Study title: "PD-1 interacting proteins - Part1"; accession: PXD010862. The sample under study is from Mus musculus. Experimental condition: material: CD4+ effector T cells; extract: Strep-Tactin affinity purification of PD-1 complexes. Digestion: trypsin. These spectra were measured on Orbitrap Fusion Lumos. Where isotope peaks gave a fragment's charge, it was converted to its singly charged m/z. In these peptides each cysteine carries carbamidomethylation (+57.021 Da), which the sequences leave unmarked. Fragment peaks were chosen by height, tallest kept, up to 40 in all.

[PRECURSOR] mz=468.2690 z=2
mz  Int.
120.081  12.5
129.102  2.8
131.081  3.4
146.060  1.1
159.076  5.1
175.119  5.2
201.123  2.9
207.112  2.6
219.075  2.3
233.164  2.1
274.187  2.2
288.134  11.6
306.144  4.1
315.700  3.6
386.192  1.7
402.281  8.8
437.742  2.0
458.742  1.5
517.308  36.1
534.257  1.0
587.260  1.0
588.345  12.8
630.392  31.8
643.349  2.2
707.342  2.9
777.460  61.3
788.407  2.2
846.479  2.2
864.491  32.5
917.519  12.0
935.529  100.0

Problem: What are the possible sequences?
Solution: ASFIDKVR
Estimated probability: 99%

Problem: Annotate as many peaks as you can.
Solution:
parent	935.529
y6	777.460
y4	517.308
y7	864.491
y5	630.392
immonium F	120.081
b3-H2O	288.134
y3	402.281
y1	175.119
b2	159.076
b3	306.144
y5^2	315.700
a2	131.081
y7-H2O	846.479
y2	274.187
b5	534.257

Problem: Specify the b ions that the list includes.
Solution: b2, b3 and b5.